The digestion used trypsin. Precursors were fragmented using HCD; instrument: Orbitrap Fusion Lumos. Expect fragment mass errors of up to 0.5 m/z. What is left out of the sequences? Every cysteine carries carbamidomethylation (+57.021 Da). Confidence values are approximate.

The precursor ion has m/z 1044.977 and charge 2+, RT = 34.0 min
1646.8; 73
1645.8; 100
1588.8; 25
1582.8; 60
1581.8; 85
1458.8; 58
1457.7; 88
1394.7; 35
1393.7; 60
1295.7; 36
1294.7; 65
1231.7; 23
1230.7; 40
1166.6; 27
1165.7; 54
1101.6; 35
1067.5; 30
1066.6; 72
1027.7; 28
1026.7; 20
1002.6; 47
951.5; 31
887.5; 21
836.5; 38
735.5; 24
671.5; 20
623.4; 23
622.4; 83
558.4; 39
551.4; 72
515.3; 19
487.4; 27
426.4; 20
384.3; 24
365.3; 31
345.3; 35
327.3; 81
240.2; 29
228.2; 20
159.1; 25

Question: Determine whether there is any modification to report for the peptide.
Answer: Yes, the peptide has oxidation on M18.

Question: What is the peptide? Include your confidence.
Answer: VSASVGMYEVDDTIAGEM[+15.9949]AK 0.99

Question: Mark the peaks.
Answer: 159.1 = a2, 240.2 = b3-H2O, 327.3 = b4-H2O, 345.3 = b4, 365.3 = y3, 426.4 = b5-H2O, 551.4 = y5, 622.4 = y6, 623.4 = y6 13C, 735.5 = y7, 836.5 = y8, 951.5 = y9, 1066.6 = y10, 1067.5 = y10 13C, 1165.7 = y11, 1166.6 = y11 13C, 1294.7 = y12, 1295.7 = y12 13C, 1457.7 = y13, 1458.8 = y13 13C, 1588.8 = y14, 1645.8 = y15, 1646.8 = y15 13C

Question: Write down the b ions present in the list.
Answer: b4.

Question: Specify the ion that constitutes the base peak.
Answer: Assignment for m/z 1645.8: y15, i.e. the last 15 residues (GMYEVDDTIAGEMAK), charge 1+.

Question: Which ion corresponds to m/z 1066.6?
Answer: The annotation at m/z 1066.6 is y10, which stands for the last 10 residues (DDTIAGEMAK), charge 1+.